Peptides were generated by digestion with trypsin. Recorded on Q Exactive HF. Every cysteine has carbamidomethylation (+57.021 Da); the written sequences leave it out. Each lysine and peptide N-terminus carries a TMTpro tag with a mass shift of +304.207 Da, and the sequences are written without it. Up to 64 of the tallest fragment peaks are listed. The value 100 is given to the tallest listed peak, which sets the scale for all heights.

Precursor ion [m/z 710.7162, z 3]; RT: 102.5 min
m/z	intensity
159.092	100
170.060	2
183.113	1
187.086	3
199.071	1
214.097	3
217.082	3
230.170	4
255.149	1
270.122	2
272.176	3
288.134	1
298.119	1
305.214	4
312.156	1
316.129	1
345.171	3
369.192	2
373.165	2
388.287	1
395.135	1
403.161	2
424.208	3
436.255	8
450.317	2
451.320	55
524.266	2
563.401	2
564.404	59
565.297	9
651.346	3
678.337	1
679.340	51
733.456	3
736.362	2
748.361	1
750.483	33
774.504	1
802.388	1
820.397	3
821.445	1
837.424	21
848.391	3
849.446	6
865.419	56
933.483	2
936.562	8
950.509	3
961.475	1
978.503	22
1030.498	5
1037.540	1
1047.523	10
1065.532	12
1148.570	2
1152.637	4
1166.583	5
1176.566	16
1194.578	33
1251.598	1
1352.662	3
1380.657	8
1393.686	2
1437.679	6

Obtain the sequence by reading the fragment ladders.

Precursor m/z 710.7162, charge 3+, neutral mass 2129.127 Da.

y series, reading in from the C-terminus, initial value water plus a proton (19.018):
y1 451.320: +432.302 = K(+304.21)
y2 564.404: +113.084 = L/I
y3 750.483: +186.079 = W
y4 936.562: +186.079 = W
y6 1152.637: +216.075 = a gap that may be D + T, or E + S (this step gives no order)
Mass difference, last y ion to MH+: 977.50 = an unread stretch

From a start of one proton (1.007), the b ions read from the N-terminal end:
b1 436.255: +435.248 = M with the terminal +304.21
b2 565.297: +129.042 = E
b3 679.340: +114.043 = N
b4 865.419: +186.079 = W
b5 978.503: +113.084 = L/I
b6 1065.532: +87.029 = S
b7 1194.578: +129.046 = E
b8 1380.657: +186.079 = W
Beyond the last b ion, up to the whole peptide (MH+, less water): 731.47 = an unread stretch

It matches MENWLSEWWLK, which is 2129.127 Da by calculation. These steps cannot tell L from I.

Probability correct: 99%
Peak labels:
451.320	y1
564.404	y2
750.483	y3
936.562	y4
1152.637	y6
436.255	b1
565.297	b2
679.340	b3
865.419	b4
978.503	b5
1065.532	b6
1194.578	b7
1380.657	b8
733.456	y3-NH3
848.391	b4-NH3
961.475	b5-NH3
1047.523	b6-H2O
1176.566	b7-H2O
651.346	a3
837.424	a4
950.509	a5
1037.540	a6
1166.583	a7
1352.662	a8
199.071	internal SE-H2O
217.082	internal SE
288.134	internal EW-CO
298.119	internal EW-H2O
316.129	internal EW
345.171	internal WW-CO
373.165	internal WW
403.161	internal SEW
159.092	immonium W
305.214	tag ion